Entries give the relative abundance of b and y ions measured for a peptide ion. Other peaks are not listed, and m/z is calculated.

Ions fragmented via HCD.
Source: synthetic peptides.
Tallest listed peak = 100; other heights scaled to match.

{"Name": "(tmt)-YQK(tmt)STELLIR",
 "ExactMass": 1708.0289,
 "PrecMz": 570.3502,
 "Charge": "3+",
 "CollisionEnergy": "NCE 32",
 "mz": [175.119, 288.203, 393.234, 439.779, 483.295, 514.371, 521.292, 533.818, 594.879, 598.340, 643.414, 654.882, 658.909, 711.424, 744.461, 767.966, 831.493],
 "rel": [89, 6, 15, 9, 15, 22, 7, 7, 7, 87, 6, 100, 18, 97, 6, 33, 10],
 "assignment": ["y1+", "y2+", "b1+", "b3++", "b4++", "y4+", "b2+", "b5++", "y8++", "b6++", "y5+", "b7++", "y9++", "b8++", "y6+", "b9++", "y7+"]}

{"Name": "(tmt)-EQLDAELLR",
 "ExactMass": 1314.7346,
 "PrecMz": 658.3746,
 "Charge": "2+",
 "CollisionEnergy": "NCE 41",
 "mz": [175.119, 288.203, 359.213, 401.287, 487.271, 530.330, 600.355, 601.367, 715.382, 716.394, 786.419, 829.478, 915.462, 957.536, 1028.546],
 "rel": [83, 9, 31, 28, 36, 3, 15, 100, 85, 18, 41, 9, 89, 19, 20],
 "assignment": ["y1+", "y2+", "b1+", "y3+", "b2+", "y4+", "b3+", "y5+", "b4+", "y6+", "b5+", "y7+", "b6+", "y8+", "b7+"]}

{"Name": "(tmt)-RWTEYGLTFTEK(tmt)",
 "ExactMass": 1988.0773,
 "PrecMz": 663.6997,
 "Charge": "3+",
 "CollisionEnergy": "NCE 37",
 "mz": [303.687, 376.276, 377.221, 386.271, 401.724, 483.256, 505.318, 511.766, 568.309, 606.366, 618.832, 692.367, 742.890, 753.434, 802.441, 807.412, 854.482, 965.504, 967.566, 1022.526, 1024.588, 1135.610, 1187.651, 1236.657],
 "rel": [5, 66, 3, 6, 20, 9, 57, 51, 36, 100, 37, 8, 4, 51, 10, 4, 32, 7, 5, 23, 5, 11, 5, 6],
 "assignment": ["y3++", "y1+", "y4++", "b1+", "b4++", "b5++", "y2+", "b6++", "b7++", "y3+", "b8++", "b9++", "b10++", "y4+", "b4+", "b11++", "y5+", "b5+", "y6+", "b6+", "y7+", "b7+", "y8+", "b8+"]}